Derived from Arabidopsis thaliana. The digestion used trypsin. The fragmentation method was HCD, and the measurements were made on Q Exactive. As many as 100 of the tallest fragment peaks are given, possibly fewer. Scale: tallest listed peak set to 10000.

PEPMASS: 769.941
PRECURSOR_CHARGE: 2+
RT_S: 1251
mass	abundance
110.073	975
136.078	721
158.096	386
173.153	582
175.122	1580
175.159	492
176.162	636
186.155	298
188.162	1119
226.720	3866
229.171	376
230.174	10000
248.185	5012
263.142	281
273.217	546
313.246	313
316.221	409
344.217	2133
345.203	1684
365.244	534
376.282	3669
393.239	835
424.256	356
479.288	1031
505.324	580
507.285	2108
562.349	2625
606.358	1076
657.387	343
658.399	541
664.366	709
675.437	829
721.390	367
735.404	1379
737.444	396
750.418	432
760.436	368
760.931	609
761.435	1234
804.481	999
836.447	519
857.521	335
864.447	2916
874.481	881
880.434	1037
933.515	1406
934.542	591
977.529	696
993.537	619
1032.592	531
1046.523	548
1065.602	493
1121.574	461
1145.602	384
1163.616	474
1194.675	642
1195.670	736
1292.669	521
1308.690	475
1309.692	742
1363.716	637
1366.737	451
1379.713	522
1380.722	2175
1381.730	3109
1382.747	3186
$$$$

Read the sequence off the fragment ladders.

Precursor (2+) at m/z 769.941: neutral mass 1537.867 Da.

y ions, from the C-terminus, starting at water plus a proton (19.018):
y1 376.282: +357.264 = K(+229.16)
y2 505.324: +129.042 = E
y3 562.349: +57.025 = G
y4 675.437: +113.088 = L/I
y5 804.481: +129.044 = E
y6 933.515: +129.034 = E
y7 1032.592: +99.077 = V
y8 1195.670: +163.078 = Y
From: last y ion; to: whole peptide (MH+); difference: 343.20 = N with the terminal +229.16

The b-ion series, read from the N-terminus, with a start of 1.007 (one proton):
b1 344.217: +343.210 = N with the terminal +229.16
b2 507.285: +163.068 = Y
b3 606.358: +99.073 = V
b4 735.404: +129.046 = E
b5 864.447: +129.043 = E
b6 977.529: +113.082 = L/I
Between the last b ion and the whole peptide (MH+ - H2O): 543.34 = possibly K(+229.16) + W (order not shown)

We match the spectrum to [+229.1629]-NYVEEIGEK[+229.1629], calculated mass 1537.839 Da. Telling L from I takes more than these masses.

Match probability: 0.99
Matched peaks: 230.174 cleaved tag, 376.282 y1, 864.447 b5, 562.349 y3, 344.217 b1, 507.285 b2, 933.515 y6, 735.404 b4, 761.435 precursor-NH3 2+, 606.358 b3, 479.288 a2, 804.481 y5, 675.437 y4, 1195.670 y8, 136.078 imm. Y, 977.529 b6, 760.931 precursor-H2O 2+, 505.324 y2, 658.399 y4-NH3, 1032.592 y7, 836.447 a5, 1163.616 b8, 316.221 a1, 1145.602 b8-H2O
Looks chimeric with: [+229.1629]-YVGDSELQLER, charge 2, m/z 769.42; its peaks: 175.122 y1, 664.366 b4, 874.481 y7, 880.434 b6, 993.537 b7, 1046.523 y9, 1121.574 b8, 1363.716 b10